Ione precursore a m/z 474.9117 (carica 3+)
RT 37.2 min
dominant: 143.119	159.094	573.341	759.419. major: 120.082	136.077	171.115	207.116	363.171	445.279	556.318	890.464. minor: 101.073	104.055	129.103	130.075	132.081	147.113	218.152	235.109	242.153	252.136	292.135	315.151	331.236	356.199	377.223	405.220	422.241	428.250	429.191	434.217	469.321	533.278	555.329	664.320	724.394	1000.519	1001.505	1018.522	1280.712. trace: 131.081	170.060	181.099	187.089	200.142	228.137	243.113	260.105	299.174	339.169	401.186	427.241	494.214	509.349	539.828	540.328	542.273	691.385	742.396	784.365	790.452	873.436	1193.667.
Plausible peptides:
1. AVAYQMWQNLAK, almost certain
PTMs: none; Bonds covered: 10 of 11; Organism: Homo sapiens; Precursor neutral mass: 1421.713 Da
Ion assignments: immonium Q 101.073 | immonium M 104.055 | y1-H2O 129.103 | immonium Y 136.077 | a2 143.119 | y1 147.113 | immonium W 159.094 | b2 171.115 | y2-H2O 200.142 | internal-AY-CO 207.116 | y2 218.152 | internal-NL 228.137 | internal-AY 235.109 | b3 242.153 | internal-QN 243.113 | internal-NLA 299.174 | y3 331.236 | internal-QNL 356.199 | internal-AYQ 363.171 | a4 377.223 | b4 405.220 | y4-NH3 428.250 | internal-WQN 429.191 | y4 445.279 | internal-AYQM 494.214 | b5 533.278 | y5-NH3 556.318 | y5 573.341 | b6 664.320 | y6-NH3 742.396 | y6 759.419 | y7-NH3 873.436 | y7 890.464 | y8-NH3 1001.505 | y8 1018.522

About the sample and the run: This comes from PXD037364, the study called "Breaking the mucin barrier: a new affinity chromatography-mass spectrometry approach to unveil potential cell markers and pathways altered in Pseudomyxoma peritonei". The study covers Homo sapiens and Trypanosoma cruzi cruzi. Proteins were digested with trypsin. Analysis was carried out on TripleTOF 6600.